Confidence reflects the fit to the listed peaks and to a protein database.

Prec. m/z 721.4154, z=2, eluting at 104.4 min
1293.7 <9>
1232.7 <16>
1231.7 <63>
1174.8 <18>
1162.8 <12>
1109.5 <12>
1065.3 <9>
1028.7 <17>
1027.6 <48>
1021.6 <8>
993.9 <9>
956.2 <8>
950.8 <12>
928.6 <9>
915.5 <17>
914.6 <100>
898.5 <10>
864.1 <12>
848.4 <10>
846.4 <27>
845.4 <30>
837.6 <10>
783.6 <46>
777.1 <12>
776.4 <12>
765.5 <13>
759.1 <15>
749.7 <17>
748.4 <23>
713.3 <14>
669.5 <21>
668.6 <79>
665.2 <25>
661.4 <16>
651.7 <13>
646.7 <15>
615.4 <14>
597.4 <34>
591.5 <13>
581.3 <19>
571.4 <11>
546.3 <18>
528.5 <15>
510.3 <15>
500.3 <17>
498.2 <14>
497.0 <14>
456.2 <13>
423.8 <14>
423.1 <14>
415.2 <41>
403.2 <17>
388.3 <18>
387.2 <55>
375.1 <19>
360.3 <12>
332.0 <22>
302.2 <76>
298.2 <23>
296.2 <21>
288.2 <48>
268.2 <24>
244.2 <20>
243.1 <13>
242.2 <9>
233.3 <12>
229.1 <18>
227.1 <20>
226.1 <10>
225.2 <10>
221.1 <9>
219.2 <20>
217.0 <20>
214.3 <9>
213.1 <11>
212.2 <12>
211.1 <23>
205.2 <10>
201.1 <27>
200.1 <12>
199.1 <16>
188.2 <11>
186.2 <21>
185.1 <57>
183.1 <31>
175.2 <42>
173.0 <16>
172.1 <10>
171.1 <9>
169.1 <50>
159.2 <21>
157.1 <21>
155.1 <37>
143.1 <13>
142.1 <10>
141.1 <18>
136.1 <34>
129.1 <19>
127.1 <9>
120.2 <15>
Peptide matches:
* LPGFLMDAPVILR [99%]
PTMs: none; Explained intensity: 38%; Backbone bonds with an ion: 9 of 12; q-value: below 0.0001; From protein: Fatty-acid-CoA ligase FadD6 (fadD6, I7GER0); Location: 20-32
Fragment matches: 120.2: immonium F, 157.1: y1-H2O, 175.2: y1, 183.1: a2, 211.1: b2, 268.2: b3, 288.2: y2, 415.2: b4, 500.3: y4 or a5, 510.3: b5-H2O, 528.5: b5, 597.4: y5, 668.6: y6, 669.5: y6 13C, 765.5: y7-H2O, 783.6: y7, 845.4: b8, 914.6: y8, 915.5: y8 13C, 1027.6: y9, 1028.7: y9 13C, 1174.8: y10, 1231.7: y11, 1232.7: y11 13C

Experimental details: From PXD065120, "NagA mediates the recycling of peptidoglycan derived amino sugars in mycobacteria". The origin of the sample is Mycolicibacterium smegmatis. Experimental condition: material: whole cells; medium: Middlebrook 7H9; time: mid-exponential phase (OD600 0.8); genotype: wild type. Digested with trypsin. Spectra were acquired on Orbitrap Fusion. Fragments were measured at unit resolution, so match them within 0.5 m/z.